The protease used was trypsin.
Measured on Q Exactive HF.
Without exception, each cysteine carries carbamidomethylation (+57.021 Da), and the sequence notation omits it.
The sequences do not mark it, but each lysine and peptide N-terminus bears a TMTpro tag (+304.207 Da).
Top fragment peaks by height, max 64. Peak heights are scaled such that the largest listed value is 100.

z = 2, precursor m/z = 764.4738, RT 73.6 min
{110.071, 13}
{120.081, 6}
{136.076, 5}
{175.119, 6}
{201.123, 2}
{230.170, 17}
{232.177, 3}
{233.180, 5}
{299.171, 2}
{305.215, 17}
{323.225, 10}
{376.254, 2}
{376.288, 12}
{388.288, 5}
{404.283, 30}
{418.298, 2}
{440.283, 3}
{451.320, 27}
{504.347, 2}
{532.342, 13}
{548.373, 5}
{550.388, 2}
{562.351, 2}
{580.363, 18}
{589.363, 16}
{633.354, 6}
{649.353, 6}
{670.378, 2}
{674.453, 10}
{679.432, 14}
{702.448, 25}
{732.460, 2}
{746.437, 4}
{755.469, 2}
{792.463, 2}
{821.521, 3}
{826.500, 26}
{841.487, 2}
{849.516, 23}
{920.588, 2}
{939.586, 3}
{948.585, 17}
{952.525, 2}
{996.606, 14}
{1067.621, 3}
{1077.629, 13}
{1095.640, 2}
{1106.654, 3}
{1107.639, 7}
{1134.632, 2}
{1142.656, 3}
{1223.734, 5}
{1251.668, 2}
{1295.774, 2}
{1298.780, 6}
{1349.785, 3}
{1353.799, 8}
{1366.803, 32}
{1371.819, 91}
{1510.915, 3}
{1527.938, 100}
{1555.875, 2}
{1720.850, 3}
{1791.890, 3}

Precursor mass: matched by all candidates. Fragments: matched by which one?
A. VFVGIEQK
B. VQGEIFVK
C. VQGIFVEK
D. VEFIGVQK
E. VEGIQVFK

VQGIFVEK, candidate C. Number of matched b and y ions: 4 for A, 8 for B, 13 for C, 3 for D and 3 for E.

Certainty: 99%
Peaks accounted for: 120.08 imm. F, 299.17 int QGI, 305.22 cleaved tag, 376.29 a1, 404.28 b1, 451.32 y1, 504.35 a2, 532.34 b2, 562.35 y2-H2O, 580.36 y2, 589.36 b3, 674.45 a4, 679.43 y3, 702.45 b4, 755.47 precursor-H2O(2+), 821.52 a5, 826.50 y4, 849.52 b5, 920.59 a6, 939.59 y5, 948.59 b6, 996.61 y6, 1077.63 b7, 1106.65 y7-H2O, 1107.64 y7-NH3, 1527.94 precursor